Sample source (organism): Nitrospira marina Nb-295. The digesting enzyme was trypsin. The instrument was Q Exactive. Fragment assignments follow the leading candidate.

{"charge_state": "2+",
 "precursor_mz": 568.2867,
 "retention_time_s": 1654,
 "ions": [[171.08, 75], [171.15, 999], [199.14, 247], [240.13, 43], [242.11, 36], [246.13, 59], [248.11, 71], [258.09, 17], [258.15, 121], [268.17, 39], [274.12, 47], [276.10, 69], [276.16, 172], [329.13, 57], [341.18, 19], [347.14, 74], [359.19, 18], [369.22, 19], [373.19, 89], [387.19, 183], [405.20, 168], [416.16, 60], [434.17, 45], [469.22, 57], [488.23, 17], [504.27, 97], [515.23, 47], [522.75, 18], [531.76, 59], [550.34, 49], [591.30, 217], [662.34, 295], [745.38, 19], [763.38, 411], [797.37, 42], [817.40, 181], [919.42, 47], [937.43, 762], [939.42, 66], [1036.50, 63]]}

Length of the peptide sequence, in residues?
10 residues long.

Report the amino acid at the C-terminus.
Lysine (K)

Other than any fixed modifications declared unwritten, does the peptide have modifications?
Affirmative: carbamidomethylation on C3.

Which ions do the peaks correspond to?
y2 +EK (276.16), y3 +E (405.20), y4 +V (504.27), y5 +S (591.30), y6 +A (662.34), y7 +T (763.38), y9 +IC(+57.02) (1036.50), b3 +VIC(+57.02) (373.19), y2-H2O (258.15), y3-H2O (387.19), y7-H2O (745.38), internal-TASV (359.19)

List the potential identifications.
- VIC(+57.02)TASVEEK (0.99)

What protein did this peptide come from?
Ribonuclease PH (rph, A0A0K2GCU8, Nitrospira moscoviensis), residues 44 to 53; number of other genes with the same peptide: 1.

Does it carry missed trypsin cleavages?
The peptide contains none.